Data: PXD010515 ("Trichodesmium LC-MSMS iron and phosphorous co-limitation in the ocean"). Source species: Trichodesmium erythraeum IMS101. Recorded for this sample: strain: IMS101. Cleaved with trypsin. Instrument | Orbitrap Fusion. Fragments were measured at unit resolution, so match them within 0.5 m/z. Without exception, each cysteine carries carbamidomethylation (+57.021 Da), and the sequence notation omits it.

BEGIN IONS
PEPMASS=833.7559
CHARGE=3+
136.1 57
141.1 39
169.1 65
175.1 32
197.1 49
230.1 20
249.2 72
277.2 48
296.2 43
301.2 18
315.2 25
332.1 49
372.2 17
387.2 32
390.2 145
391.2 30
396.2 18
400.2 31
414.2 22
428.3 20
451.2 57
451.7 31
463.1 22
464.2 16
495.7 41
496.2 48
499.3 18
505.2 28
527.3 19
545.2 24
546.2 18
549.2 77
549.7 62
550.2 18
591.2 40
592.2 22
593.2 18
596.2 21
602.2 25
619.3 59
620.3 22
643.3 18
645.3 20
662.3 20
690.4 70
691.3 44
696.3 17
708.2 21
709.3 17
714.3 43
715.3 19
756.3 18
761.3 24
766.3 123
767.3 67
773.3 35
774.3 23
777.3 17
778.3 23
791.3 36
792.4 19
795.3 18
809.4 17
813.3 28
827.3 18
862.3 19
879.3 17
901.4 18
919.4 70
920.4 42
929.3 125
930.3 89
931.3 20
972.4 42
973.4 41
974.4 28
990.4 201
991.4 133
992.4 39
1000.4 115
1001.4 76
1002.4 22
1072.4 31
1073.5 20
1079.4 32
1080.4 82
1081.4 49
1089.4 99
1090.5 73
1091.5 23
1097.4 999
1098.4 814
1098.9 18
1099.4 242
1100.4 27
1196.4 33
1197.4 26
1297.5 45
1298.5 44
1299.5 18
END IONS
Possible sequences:
  YLGEQVTQAVITVPAYFNDSQR [99%]
Modifications: none | Chemical formula: C112H171N29O36 | Theoretical neutral mass: 2498.2442 Da | Precursor mass error: +0.7 ppm | Backbone bonds with an ion: 18 of 21 | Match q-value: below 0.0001 | Protein: Chaperone protein DnaK (dnaK, Q116E2) | Residues: 129-150 | Taxon: Trichodesmium erythraeum
Assignments: {"175.1": "y1", "249.2": "a2", "277.2": "b2", "390.2": "y3", "391.2": "y3 M+1", "463.1": "b4", "505.2": "y4", "549.2": "y9^2", "591.2": "b5", "619.3": "y5", "620.3": "y5 M+1", "662.3": "a6", "690.4": "b6", "766.3": "y6", "767.3": "y6 M+1", "773.3": "b7-H2O", "791.3": "b7", "792.4": "b7 M+1", "919.4": "b8", "920.4": "b8 M+1", "929.3": "y7", "930.3": "y7 M+1", "990.4": "b9", "991.4": "b9 M+1", "1000.4": "y8", "1001.4": "y8 M+1", "1072.4": "b10-NH3", "1073.5": "b10-NH3 M+1", "1079.4": "y9-H2O", "1080.4": "y9-NH3", "1081.4": "y9-NH3 M+1", "1089.4": "b10", "1090.5": "b10 M+1", "1097.4": "y9", "1098.4": "y9 M+1", "1196.4": "y10", "1197.4": "y10 M+1", "1297.5": "y11", "1298.5": "y11 M+1"}